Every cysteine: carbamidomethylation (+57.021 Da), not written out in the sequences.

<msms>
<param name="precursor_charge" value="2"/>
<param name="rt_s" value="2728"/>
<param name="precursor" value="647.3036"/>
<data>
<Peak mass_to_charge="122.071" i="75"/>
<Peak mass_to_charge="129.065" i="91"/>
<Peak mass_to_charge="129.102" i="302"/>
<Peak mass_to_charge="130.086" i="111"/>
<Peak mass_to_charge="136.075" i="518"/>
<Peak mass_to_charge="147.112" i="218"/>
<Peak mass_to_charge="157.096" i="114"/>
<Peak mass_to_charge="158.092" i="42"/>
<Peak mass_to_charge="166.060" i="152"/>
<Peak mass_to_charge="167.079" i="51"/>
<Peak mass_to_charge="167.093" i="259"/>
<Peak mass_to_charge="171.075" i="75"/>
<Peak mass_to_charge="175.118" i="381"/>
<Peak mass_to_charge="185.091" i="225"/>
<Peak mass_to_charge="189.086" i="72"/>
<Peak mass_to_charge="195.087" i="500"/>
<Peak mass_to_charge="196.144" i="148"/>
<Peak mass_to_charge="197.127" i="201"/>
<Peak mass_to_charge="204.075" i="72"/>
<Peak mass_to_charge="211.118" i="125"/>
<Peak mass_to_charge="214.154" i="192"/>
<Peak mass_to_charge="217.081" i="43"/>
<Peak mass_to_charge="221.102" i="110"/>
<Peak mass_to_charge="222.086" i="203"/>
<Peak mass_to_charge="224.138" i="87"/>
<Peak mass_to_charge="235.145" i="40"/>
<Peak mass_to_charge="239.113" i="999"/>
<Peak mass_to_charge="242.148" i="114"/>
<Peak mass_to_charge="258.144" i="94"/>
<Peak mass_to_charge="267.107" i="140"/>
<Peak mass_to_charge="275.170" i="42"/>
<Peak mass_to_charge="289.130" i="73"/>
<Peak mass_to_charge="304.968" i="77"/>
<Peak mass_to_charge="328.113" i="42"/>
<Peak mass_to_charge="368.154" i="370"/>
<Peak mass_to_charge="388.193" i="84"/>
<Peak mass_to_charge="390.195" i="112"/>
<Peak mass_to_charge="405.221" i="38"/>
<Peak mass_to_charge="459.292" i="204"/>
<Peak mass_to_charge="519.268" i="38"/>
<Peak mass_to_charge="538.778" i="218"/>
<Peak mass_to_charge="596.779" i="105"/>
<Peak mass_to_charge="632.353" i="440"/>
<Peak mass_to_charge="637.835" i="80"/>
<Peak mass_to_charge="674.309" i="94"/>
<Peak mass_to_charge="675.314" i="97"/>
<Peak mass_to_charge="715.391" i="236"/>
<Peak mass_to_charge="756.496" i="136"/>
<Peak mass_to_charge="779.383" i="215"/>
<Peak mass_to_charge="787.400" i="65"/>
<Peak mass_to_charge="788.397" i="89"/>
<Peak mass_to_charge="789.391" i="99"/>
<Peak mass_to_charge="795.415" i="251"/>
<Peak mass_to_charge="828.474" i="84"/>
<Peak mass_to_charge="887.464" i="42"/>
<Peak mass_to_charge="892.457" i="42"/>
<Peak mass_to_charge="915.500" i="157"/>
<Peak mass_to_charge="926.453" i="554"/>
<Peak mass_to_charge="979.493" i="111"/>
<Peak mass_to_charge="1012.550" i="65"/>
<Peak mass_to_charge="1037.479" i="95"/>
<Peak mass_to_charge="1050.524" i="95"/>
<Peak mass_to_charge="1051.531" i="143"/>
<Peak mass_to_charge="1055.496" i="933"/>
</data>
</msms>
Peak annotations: {"239.113": "b2", "1055.496": "y8", "926.453": "y7", "136.075": "immonium Y", "632.353": "y5", "175.118": "y1", "368.154": "b3", "795.415": "y6", "267.107": "int. HE", "211.118": "a2", "221.102": "b2-H2O", "596.779": "y9(2+)", "1037.479": "y8-H2O", "289.130": "y2-NH3", "158.092": "y1-NH3", "405.221": "y3", "519.268": "y4"}
Proposed peptide: THEMYLNVMR, probability 0.99
Molecular formula: C55H88N16O16S2
Calculated monoisotopic mass: 1292.6006 Da
Error: -6.1 ppm
Intensity explained: 46%
Bonds covered: 8 of 9
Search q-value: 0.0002

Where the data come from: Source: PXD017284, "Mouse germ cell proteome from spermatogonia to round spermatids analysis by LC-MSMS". Species: Mus musculus. The sample: material: male germ cells; fraction: fraction 3. Protease: trypsin. The fragmentation method was HCD, and the measurements were made on Q Exactive HF.